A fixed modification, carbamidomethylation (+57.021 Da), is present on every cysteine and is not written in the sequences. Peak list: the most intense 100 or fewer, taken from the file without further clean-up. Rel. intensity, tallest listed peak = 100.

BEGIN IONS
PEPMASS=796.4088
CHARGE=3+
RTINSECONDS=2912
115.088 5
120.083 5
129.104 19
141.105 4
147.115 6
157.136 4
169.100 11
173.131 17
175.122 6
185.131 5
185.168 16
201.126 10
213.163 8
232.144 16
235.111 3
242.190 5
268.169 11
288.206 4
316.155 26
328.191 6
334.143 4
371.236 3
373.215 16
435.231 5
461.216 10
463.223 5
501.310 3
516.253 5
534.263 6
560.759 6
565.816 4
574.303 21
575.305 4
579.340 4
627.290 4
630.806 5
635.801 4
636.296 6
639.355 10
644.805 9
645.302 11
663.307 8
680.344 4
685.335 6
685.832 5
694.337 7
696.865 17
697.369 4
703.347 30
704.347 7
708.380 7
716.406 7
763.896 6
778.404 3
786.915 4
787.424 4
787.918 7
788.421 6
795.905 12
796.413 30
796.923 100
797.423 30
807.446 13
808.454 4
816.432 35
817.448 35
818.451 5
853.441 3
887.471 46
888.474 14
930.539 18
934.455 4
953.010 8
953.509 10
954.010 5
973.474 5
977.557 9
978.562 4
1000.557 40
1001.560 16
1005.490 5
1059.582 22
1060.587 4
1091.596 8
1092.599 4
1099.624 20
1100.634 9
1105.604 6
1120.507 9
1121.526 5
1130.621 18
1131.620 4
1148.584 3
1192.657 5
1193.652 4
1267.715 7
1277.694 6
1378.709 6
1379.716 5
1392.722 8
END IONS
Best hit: LKETTGNNDM[+15.9949]PAVIALELNDGR
Certainty: firm, 99%
Not ruled out: -
Modifications: oxidation on M10
Molecular formula: C99H167N29O37S
Calculated monoisotopic mass: 2386.1798 Da
Precursor error: +10.4 ppm
Share of listed intensity explained: 37%
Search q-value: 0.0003
From protein: DUF1846 domain-containing protein (BTBSAS_50129, A0A1D2LNM7)
Residues: 355-376
Order not shown by the fragments: L1-K2, T4-D9, P11-A12, N19-D20
Interpreted peaks: 887.47 [y8], 1000.56 [y9], 816.43 [y7], 796.41 [precursor+++], 703.35 [y6], 574.30 [y5], 1099.62 [y10], 1001.56 [y9 M+1], 232.14 [y2], 888.47 [y8 M+1], 268.17 [int(PAV)], 645.30 [b12++ M+1], 461.22 [y4], 1120.51 [b10], 644.81 [b12++], 1100.63 [y10 M+1], 1267.72 [y12], 704.35 [y6 M+1], 694.34 [b13++], 560.76 [b10++], 685.34 [y6-H2O], 636.30 [b12-NH3++], 175.12 [y1], 973.47 [b9], 435.23 [y8-H2O++], 242.19 [b2], 575.31 [y5 M+1], 635.80 [b12-H2O++], 371.24 [b3]
Probably co-isolated: IVDATNGIVEYQLR (2+), giving 213.16 [b2], 288.21 [y2], 328.19 [b3], 708.38 [y5], 807.45 [y6], 977.56 [y8], 1091.60 [y9], 1192.66 [y10], 1378.71 [y12]

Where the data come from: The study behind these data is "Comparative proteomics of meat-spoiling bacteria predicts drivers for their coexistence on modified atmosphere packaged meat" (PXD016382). Cells lysed in 8 M urea by bead beating, reduced (DTT), alkylated (chloroacetamide), trypsin digested, desalted; nanoLC C18 50 min gradient on Q Exactive HF-X, DDA, HCD, positive mode, label-free quantification. The sample: material: bacterial cells; medium: meat simulation medium; time: exponential growth phase. Cleaved with trypsin. Fragmentation was carried out by HCD, with Q Exactive HF-X as the instrument.